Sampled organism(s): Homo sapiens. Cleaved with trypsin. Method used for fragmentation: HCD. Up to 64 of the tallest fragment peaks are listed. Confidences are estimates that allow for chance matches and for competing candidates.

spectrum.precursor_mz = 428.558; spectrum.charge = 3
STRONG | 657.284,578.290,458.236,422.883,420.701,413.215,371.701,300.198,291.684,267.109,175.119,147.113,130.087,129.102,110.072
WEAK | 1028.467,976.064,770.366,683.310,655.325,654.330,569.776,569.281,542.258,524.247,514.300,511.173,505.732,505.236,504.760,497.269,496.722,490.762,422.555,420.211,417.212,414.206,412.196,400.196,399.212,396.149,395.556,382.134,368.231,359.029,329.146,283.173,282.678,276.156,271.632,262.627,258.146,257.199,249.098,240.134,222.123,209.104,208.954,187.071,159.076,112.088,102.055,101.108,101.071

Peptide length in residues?
A total of 10 residues.

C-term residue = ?
Lysine, i.e. K.

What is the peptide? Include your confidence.
#1 KKQELDEHEK | 0.99

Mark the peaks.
{"147.11": "y1+", "276.16": "y2+", "413.22": "y3+", "542.26": "y4+", "271.63": "y4++", "657.28": "y5+", "329.15": "y5++", "770.37": "y6+", "578.29": "y9++", "257.20": "b2+", "129.10": "b2++", "514.30": "b4+", "504.76": "b8++", "569.28": "b9++", "130.09": "y1-NH3+", "258.15": "y2-H2O+", "524.25": "y4-H2O+", "262.63": "y4-H2O++", "505.24": "y8-H2O++", "569.78": "y9-NH3++", "368.23": "b3-NH3+", "497.27": "b4-NH3+", "101.11": "a1+", "422.56": "precursor-H2O+++", "422.88": "precursor-NH3+++", "249.10": "int. EH-H2O", "267.11": "int. EH", "382.13": "int. DEH", "396.15": "int. EHE", "101.07": "imm(Q)", "102.06": "imm(E)", "110.07": "imm(H)"}

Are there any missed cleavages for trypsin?
2 missed, following K1 and K2.

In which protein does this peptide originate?
Structural maintenance of chromosomes flexible hinge domain-containing protein 1 (SMCHD1, A6NHR9), residues 1941 to 1950.

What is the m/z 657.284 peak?
The peak at m/z 657.284 comes from y5+, that is, the last 5 residues (DEHEK), charge 1+.

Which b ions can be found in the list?
b2, b4, b8 and b9.